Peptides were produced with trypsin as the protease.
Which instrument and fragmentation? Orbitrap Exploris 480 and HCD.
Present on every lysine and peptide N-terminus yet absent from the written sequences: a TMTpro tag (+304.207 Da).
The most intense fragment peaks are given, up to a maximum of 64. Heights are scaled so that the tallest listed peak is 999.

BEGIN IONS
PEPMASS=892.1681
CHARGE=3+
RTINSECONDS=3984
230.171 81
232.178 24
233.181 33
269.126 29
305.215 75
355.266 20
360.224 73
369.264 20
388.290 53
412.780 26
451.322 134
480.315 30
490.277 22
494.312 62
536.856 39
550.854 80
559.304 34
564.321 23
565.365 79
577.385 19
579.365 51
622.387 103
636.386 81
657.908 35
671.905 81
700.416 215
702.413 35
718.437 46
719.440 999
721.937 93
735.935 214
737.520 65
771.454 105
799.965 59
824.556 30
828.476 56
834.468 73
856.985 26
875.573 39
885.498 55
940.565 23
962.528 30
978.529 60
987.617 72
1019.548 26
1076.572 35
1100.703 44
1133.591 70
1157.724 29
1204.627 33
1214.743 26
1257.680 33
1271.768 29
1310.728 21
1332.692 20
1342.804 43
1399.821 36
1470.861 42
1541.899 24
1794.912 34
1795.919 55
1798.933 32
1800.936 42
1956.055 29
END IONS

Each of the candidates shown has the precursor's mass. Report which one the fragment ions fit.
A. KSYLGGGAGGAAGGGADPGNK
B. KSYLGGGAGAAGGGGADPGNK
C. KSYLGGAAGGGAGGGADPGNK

Option B. For the b and y ions, the match counts are 33 for A, 39 for B and 29 for C.

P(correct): 99%
Ion assignments: y4 at 719.440 | b9^2 at 700.416 | b10^2 at 735.935 | y1 at 451.322 | b11^2 at 771.454 | y3 at 622.387 | b7^2 at 636.386 | b8^2 at 671.905 | b4^2 at 550.854 | y2 at 565.365 | whole tag at 305.215 | y4^2 at 360.224 | y5 at 834.468 | b3 at 987.617 | y10 at 1133.591 | b1 at 737.520 | b3^2 at 494.312 | b17^2 at 978.529 | b12^2 at 799.965 | b13^2 at 828.476 | b15^2 at 885.498 | b5^2 at 579.365 | b4 at 1100.703 | b8 at 1342.804 | b10 at 1470.861 | b9 at 1399.821 | y4-17 at 702.413 | y9 at 1076.572 | y11 at 1204.627 | b2 at 824.556 | y7 at 962.528 | b7 at 1271.768 | internal-PGN at 269.126 | b5 at 1157.724 | b17 at 1956.055 | y8 at 1019.548 | b2^2 at 412.780 | b14^2 at 856.985 | b6 at 1214.743 | b11 at 1541.899 | y13 at 1332.692 | b1^2 at 369.264